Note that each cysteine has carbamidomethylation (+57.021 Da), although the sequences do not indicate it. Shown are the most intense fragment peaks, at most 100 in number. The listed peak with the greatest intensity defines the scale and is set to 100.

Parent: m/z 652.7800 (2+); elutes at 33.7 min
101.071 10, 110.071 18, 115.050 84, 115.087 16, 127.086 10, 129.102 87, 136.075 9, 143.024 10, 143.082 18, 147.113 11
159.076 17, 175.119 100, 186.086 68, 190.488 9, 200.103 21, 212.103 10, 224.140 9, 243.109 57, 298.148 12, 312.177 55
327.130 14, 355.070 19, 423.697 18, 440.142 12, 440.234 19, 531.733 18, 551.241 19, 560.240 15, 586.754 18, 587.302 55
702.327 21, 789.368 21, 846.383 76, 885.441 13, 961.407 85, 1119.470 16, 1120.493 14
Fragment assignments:
y1 175.119
y2 312.177
y3 440.234
y4 587.302
y5 702.327
y6 789.368
y7 846.383
y7²⁺ 423.697
y8 961.407
y9²⁺ 531.733
y10 1119.470
y10²⁺ 560.240
b1 115.050
b2 186.086
b3 243.109
y10-H2O²⁺ 551.241
y11-H2O²⁺ 586.754
int GT 159.076
immonium Q 101.071
immonium H 110.071
Possible sequences:
  [Carbamyl]-AAGTDGSDFQHR [90%]
Elemental formula: C52H77N19O21
Calculated mass: 1303.5541 Da
Explained intensity: 73%
Cleavages seen: 11 of 11
Observed mass: 1303.545 Da

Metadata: The sample derives from Homo sapiens. The proteins were cleaved with trypsin. The fragments were produced by HCD.